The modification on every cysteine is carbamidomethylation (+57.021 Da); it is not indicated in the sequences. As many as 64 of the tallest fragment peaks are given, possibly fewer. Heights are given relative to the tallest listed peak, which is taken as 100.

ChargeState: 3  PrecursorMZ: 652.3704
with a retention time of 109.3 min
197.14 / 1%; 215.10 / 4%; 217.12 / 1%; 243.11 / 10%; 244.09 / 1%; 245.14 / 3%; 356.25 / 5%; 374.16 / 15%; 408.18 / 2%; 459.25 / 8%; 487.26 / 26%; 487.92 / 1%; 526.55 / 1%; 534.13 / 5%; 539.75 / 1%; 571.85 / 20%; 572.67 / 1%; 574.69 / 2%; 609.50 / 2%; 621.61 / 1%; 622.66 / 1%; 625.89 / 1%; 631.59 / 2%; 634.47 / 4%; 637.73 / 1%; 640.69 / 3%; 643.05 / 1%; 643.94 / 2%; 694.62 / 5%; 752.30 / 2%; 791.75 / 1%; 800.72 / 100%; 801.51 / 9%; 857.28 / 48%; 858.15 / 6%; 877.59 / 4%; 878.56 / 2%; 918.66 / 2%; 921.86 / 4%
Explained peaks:
y13 2+ 694.62
y15 2+ 800.72
y15 3+ 534.13
y16 2+ 857.28
y16 3+ 571.85
y17 2+ 921.86
b2 243.11
b3 356.25
a2 215.10
y9-NH3 2+ or y9-H2O 2+ 487.26
Proposed peptide: LELPDGIRALGYTNVPVK
Match probability: 90%
Chemical formula: C89H147N23O26 | Calculated mass: 1954.0888 Da | Intensity explained: 73% | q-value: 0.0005 | From protein: Large ribosomal subunit protein bL9 (rplI, P37437) | Location: 115-132 | Precursor neutral mass: 1954.089 Da | Stretches of unproven order: P4-D5, G6-K18

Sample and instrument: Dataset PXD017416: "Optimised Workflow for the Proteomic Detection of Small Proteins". This one is from Bacillus subtilis subsp. subtilis str. 168. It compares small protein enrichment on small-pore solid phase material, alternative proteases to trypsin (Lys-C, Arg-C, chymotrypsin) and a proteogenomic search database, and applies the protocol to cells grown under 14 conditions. Conditions of this sample: strain: 168 trp+; material: cells; extract: Lys-C digest; method: LTQ Orbitrap Elite, CID. The protease used was trypsin. The spectra were recorded with CID fragmentation. Fragment masses are of low resolution, good to about 0.5 m/z.